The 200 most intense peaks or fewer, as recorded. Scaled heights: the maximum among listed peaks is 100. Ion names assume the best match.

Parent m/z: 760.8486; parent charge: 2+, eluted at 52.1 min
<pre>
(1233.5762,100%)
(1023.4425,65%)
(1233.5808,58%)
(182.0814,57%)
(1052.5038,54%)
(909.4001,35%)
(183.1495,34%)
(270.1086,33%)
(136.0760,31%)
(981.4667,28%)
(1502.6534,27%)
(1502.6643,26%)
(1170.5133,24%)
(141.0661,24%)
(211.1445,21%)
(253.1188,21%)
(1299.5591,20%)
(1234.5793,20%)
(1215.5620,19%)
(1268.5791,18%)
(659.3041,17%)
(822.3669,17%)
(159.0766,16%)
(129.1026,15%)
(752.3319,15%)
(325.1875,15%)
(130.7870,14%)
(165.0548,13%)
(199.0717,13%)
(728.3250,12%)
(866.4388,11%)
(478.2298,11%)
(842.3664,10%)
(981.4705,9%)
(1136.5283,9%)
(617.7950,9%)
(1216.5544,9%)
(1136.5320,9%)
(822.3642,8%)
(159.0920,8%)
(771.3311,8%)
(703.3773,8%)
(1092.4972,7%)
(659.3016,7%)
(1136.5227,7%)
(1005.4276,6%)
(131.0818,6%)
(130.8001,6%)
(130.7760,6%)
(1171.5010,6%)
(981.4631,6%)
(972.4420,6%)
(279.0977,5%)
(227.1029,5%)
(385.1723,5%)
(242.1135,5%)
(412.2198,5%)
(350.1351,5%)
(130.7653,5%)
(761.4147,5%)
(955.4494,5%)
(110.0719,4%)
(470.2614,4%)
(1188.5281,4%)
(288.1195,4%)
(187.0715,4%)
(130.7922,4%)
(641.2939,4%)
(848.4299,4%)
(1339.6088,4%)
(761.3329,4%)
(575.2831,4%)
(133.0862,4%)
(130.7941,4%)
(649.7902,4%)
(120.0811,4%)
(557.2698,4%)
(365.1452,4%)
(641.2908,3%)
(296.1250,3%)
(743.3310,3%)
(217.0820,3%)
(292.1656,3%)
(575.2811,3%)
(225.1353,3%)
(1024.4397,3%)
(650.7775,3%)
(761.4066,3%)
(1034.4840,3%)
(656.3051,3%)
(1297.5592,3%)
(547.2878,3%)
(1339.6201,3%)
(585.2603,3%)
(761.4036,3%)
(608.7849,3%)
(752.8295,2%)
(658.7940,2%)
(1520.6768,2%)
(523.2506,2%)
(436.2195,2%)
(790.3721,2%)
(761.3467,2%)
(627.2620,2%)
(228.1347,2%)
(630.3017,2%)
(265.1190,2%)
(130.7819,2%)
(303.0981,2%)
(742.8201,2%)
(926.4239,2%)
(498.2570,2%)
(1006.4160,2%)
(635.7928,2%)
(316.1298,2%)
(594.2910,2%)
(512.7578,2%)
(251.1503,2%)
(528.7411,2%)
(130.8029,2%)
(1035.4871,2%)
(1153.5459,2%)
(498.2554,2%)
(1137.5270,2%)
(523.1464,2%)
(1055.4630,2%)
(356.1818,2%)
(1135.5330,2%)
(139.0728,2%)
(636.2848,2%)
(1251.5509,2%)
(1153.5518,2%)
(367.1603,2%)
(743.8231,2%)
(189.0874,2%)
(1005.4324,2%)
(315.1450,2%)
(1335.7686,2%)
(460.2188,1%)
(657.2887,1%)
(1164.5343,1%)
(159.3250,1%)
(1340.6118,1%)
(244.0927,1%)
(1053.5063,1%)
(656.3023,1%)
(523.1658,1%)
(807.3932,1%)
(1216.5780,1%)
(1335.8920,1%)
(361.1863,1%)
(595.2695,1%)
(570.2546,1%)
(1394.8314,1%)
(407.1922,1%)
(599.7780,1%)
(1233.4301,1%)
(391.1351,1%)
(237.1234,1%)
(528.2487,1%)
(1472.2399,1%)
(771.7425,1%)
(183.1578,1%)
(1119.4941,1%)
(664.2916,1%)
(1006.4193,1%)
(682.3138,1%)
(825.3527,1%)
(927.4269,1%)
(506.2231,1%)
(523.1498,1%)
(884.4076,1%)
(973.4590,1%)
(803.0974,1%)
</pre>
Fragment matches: 131.0818 [a2] | 136.0760 [immonium Y] | 141.0661 [b2-H2O] | 159.0766 [b2] | 182.0814 [y1] | 253.1188 [y2] | 270.1086 [b3-H2O] | 288.1195 [b3] | 325.1875 [int(PLN)] | 350.1351 [y3-H2O] | 365.1452 [int(NSY)] | 367.1603 [b4-H2O] | 385.1723 [b4] | 407.1922 [int(KYD)] | 412.2198 [int(PLNS)] | 470.2614 [a5] | 478.2298 [int(LNSY)] | 498.2570 [b5] | 570.2546 [int(YKYD)] | 575.2831 [int(PLNSY)] | 594.2910 [b6-H2O] | 595.2695 [b6-NH3] | 608.7849 [y10-NH3^2+] | 641.2939 [y5-H2O] | 659.3041 [y5] | 703.3773 [int(PLNSYK)] | 752.3319 [precursor-NH3^2+] | 752.8295 [precursor-NH3^2+ 13C] | 822.3669 [y6] | 909.4001 [y7] | 973.4590 [b9-NH3] | 1005.4276 [y8-H2O] | 1006.4160 [y8-NH3] | 1023.4425 [y8] | 1024.4397 [y8 13C] | 1119.4941 [y9-NH3] | 1135.5330 [b10-H2O] | 1136.5283 [y9] | 1137.5270 [y9 13C] | 1153.5518 [b10] | 1215.5620 [y10-H2O] | 1233.5808 [y10] | 1234.5793 [y10 13C] | 1251.5509 [b11-NH3] | 1268.5791 [b11] | 1339.6201 [b12] | 1340.6118 [b12 13C]
Call: ASEPLNSYKYDAY (99%)
Modified residues: none; Molecular formula: C69H97N15O24; Intensity explained: 43%; Bond coverage: 10 of 12; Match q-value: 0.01; Protein match: NEDD4-binding protein 2 (N4BP2, Q86UW6); Protein positions: 859-871; Taxon: Homo sapiens; Stretches of unproven order: A1-S2, K9-Y10

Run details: Sample species: Homo sapiens. Experimental condition: strain: Fibro-iPSC; material: cells; treatment: interferon gamma; dose: 40 ng/mL; time: 72 hours; extract: MHC class I immunoprecipitation (W6/32). Take into account that no protease digestion was applied to these peptides. The peptides were measured on Q Exactive HF.